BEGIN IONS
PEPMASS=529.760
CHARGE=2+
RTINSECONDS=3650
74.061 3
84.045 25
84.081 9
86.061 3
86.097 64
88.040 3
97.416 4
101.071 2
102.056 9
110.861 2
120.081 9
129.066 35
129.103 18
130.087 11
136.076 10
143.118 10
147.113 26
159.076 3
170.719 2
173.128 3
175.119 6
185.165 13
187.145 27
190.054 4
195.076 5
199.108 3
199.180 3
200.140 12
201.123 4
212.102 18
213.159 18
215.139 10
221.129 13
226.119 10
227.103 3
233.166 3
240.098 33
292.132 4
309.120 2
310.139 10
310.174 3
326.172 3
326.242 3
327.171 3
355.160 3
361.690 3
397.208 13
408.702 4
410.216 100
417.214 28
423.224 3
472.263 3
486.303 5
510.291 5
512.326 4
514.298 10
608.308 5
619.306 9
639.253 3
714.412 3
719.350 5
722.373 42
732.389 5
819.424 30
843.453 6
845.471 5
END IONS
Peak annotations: {"84.045": "a1", "84.081": "imm K-NH3", "86.097": "imm L/I", "88.040": "imm D", "101.071": "imm Q", "129.103": "y1-H2O", "130.087": "y1-NH3", "136.076": "imm Y", "147.113": "y1", "173.128": "internal IS-CO", "201.123": "internal IS", "212.102": "a2", "226.119": "internal QP", "240.098": "b2", "310.139": "internal PPD", "310.174": "y2", "326.172": "internal PDI", "361.690": "y6++", "397.208": "y3", "410.216": "y7++", "423.224": "internal PPDI", "510.291": "y4", "722.373": "y6", "819.424": "y7"}
Match: [Gln->pyro-Glu]-QQPPDISYK [99%]
Mods: cyclisation to pyroglutamate on the N-terminus | Formula: C48H71N11O16 | Source protein: TBC1 domain family member 4 (TBC1D4, O60343) | Position in protein: 945-953 | Stretches of unproven order: Q1-Q2, P4-D5

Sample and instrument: The sample derives from Homo sapiens. Proteolysis was carried out with trypsin. The technique used to fragment the peptides was HCD.